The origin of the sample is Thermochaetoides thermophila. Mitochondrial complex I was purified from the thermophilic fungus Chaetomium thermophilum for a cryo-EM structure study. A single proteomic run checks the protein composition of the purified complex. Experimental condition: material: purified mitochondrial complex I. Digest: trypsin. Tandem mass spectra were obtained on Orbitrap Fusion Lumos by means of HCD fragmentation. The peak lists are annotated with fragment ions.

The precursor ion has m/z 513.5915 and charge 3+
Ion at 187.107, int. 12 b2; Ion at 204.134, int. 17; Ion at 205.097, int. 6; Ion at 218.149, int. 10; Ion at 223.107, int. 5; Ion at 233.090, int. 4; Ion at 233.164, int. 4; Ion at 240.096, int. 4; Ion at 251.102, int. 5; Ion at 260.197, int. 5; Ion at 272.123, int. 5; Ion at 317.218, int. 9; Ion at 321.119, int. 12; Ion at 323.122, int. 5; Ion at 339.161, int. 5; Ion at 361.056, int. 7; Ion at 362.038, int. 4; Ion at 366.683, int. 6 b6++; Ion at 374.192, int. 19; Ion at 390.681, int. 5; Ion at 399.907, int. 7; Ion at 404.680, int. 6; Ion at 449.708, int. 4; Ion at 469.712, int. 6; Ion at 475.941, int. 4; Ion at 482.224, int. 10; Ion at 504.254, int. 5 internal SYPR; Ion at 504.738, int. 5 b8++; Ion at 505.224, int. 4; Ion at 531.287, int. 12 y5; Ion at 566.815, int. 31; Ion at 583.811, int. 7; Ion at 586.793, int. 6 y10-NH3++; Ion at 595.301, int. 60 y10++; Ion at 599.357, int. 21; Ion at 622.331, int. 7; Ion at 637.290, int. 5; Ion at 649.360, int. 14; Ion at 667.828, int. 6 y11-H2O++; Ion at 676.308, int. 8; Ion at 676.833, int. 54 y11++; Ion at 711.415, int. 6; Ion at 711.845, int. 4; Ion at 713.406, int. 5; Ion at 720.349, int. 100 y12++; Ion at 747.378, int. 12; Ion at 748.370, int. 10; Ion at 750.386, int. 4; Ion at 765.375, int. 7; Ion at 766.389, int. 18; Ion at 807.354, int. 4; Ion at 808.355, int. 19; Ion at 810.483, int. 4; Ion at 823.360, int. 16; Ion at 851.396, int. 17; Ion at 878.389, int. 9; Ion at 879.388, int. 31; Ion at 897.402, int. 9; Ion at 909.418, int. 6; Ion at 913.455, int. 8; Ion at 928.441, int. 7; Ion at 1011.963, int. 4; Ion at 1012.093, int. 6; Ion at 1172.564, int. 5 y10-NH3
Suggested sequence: VSYPREFEGGLER
Confidence in the match: 90%
Molecular formula: C68H103N19O22
Calculated mass: 1537.7525 Da
Mass error: +0.1 ppm
Share of listed intensity explained: 37%
Cleavages seen: 5 of 12
From protein: NADH dehydrogenase (Ubiquinone)-like protein (CTHT_0000410, G0RXU4)
Taxon: Chaetomium thermophilum
Precursor neutral mass: 1537.753 Da
Order not shown by the fragments: P4-E6, F7-E8, G9-R13